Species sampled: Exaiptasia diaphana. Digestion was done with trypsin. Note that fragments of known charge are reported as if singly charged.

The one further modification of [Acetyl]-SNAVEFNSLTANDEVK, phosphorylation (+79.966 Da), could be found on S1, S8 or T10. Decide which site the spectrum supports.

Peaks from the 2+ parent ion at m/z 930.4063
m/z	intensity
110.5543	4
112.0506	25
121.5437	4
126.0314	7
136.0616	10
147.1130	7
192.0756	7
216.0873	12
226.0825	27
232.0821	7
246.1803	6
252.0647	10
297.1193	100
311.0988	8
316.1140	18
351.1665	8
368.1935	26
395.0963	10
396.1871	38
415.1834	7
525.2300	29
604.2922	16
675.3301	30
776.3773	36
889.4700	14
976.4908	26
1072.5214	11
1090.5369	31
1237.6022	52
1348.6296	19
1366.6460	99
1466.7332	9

Modification site S1, peptide [Acetyl]-S[Phospho]NAVEFNSLTANDEVK. Supporting ion data: y10 at 1090.5369, y11 at 1237.6022 and y12 at 1366.6460. Fit: S1, not S8. Ion(s) y7 at 776.3773, y11 at 1237.6022 and y12 at 1366.6460: match for S1, no match for T10.

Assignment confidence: 0.99
Assigned peaks: 147.11 (y1); 226.08 (b2-H3PO4); 246.18 (y2); 297.12 (b3-H3PO4); 395.10 (b3); 396.19 (b4-H3PO4); 525.23 (b5-H3PO4); 604.29 (y5); 675.33 (y6); 776.38 (y7); 889.47 (y8); 976.49 (y9); 1072.52 (y10-H2O); 1090.54 (y10); 1237.60 (y11); 1348.63 (y12-H2O); 1366.65 (y12)